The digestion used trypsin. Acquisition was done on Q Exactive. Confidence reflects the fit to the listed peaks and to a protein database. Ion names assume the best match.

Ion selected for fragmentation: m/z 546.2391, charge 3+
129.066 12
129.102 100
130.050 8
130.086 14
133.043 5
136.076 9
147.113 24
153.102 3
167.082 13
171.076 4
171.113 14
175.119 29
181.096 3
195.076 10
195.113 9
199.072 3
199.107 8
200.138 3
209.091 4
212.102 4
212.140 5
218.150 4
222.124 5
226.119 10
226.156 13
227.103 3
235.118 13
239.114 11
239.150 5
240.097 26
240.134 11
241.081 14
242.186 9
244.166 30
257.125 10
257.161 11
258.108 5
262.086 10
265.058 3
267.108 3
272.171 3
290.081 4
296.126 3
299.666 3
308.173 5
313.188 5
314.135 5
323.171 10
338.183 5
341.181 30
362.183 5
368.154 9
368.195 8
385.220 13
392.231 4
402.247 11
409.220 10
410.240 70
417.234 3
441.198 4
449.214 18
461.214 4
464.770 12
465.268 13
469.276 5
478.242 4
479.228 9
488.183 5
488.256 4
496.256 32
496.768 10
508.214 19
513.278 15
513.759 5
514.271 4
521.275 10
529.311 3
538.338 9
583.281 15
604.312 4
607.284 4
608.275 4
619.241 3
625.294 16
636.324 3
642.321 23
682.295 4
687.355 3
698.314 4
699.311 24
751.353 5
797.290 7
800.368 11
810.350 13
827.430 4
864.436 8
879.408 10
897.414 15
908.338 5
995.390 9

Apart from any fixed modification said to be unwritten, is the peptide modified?
Yes, list carbamidomethylation on C8 and phosphorylation on S11.

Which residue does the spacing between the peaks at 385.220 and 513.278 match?
The spacing comes out at 128.058. That corresponds to glutamine (Q), residue mass 128.059.

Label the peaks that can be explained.
147.113 (y1 +K); 244.166 (y2 +P); 508.214 (y4 +PS(ph)); 797.290 (y6 +C(cam)E); 995.390 (y8 +PT); 257.161 (b2 +KQ); 385.220 (b3 +Q); 513.278 (b4 +Q); 642.321 (b5 +E); 129.102 (y1-H2O); 130.086 (y1-NH3); 226.156 (y2-H2O); 313.188 (y3-H3PO4); 410.240 (y4-H3PO4); 699.311 (y6-H3PO4); 800.368 (y7-H3PO4); 897.414 (y8-H3PO4); 449.214 (y8-H3PO4++); 239.150 (b2-H2O); 240.134 (b2-NH3); 368.195 (b3-NH3); 496.256 (b4-NH3); 625.294 (b5-NH3); 488.183 (internal-EPTC(cam)); 133.043 (immonium C(cam))

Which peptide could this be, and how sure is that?
KQQQEPTC(cam)EPS(ph)PK (prob. 99%)